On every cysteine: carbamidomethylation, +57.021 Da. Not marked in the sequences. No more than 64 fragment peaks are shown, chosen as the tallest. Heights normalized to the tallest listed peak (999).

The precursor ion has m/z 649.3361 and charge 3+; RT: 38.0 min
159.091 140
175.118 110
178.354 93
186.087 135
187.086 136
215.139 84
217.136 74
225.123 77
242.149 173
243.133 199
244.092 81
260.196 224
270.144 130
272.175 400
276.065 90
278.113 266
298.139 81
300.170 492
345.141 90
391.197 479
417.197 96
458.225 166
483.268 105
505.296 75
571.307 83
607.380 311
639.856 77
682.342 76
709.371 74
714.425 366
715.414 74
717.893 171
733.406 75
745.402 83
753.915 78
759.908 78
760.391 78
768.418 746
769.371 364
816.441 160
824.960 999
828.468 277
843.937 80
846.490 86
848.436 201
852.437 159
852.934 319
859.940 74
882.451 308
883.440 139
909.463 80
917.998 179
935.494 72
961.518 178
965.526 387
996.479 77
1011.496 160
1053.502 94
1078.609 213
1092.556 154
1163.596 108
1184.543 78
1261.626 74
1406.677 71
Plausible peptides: {"LQGQIDQAMIDLDKTEK": "90%"}
Modifications: none; Calculated mass: 1944.9826 Da; Error: +2.0 ppm; Bond coverage: 9 of 16; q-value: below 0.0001
Assignments:
159.091 140 none
175.118 110 none
178.354 93 none
186.087 135 none
187.086 136 none
215.139 84 none
217.136 74 none
225.123 77 b2-17
242.149 173 b2
243.133 199 none
244.092 81 none
260.196 224 none
270.144 130 none
272.175 400 none
276.065 90 none
278.113 266 none
298.139 81 none
300.170 492 none
345.141 90 none
391.197 479 none
417.197 96 none
458.225 166 none
483.268 105 none
505.296 75 y4
571.307 83 none
607.380 311 none
639.856 77 none
682.342 76 none
709.371 74 none
714.425 366 none
715.414 74 none
717.893 171 none
733.406 75 y6
745.402 83 none
753.915 78 none
759.908 78 none
760.391 78 y13^2
768.418 746 none
769.371 364 none
816.441 160 none
824.960 999 none
828.468 277 none
843.937 80 none
846.490 86 none
848.436 201 y7
852.437 159 none
852.934 319 y15^2
859.940 74 none
882.451 308 none
883.440 139 none
909.463 80 none
917.998 179 none
935.494 72 none
961.518 178 y8
965.526 387 none
996.479 77 none
1011.496 160 none
1053.502 94 none
1078.609 213 none
1092.556 154 y9
1163.596 108 y10
1184.543 78 none
1261.626 74 none
1406.677 71 y12
Likely also present: LWITNEIIHNPTVNKR, 3+, precursor 650.03. Ions: y1 175.12, b2 300.17, y6 714.43, y7 828.47, y8 965.53, y9 1078.61

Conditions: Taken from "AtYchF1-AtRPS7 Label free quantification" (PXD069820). The sample was sourced from Arabidopsis thaliana. Total protein from 11-day-old whole seedlings, chloroform-methanol precipitation, urea lysis, DTT/iodoacetamide, overnight tryptic digestion, C18 desalting; label-free LC-MS/MS on an Orbitrap Fusion Lumos. The sample: material: whole seedlings; time: 11 days old. Protease for the digest: trypsin. The mass spectrometer used was Orbitrap Fusion Lumos, with HCD as the fragmentation method.